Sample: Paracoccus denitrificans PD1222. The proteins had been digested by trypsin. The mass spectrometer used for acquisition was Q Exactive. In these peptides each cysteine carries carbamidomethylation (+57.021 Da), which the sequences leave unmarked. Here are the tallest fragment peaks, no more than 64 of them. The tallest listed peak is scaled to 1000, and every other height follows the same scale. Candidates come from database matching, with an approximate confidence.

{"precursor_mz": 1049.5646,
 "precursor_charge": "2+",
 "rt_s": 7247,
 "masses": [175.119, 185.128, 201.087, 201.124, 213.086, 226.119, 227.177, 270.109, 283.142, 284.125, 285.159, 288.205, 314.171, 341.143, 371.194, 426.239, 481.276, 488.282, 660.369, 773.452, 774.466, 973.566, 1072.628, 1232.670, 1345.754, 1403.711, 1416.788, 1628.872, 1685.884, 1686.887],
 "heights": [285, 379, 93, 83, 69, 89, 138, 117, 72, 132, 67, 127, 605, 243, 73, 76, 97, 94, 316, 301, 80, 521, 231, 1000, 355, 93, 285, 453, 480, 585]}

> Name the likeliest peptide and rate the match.
1) IAEVGPDAICVSIITAAELR	99%

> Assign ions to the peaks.
175.119 -> y1 | 288.205 -> y2 | 488.282 -> y4 | 660.369 -> y6 | 773.452 -> y7 | 973.566 -> y9 | 1072.628 -> y10 | 1232.670 -> y11 | 1345.754 -> y12 | 1416.788 -> y13 | 1628.872 -> y15 | 1685.884 -> y16 | 185.128 -> b2 | 314.171 -> b3 | 201.087 -> AE internal | 201.124 -> SI internal | 213.086 -> PD internal | 227.177 -> II internal | 270.109 -> GPD internal | 284.125 -> PDA internal | 341.143 -> GPDA internal | 1686.887 -> y16 M+1

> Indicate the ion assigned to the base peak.
It is y11 at m/z 1232.670: the last 11 residues (CVSIITAAELR), charge 1+.

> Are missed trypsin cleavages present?
No.

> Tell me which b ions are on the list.
b2 and b3.

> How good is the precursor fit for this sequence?
We calculate m/z 1049.5643, so the error is +0.3 ppm.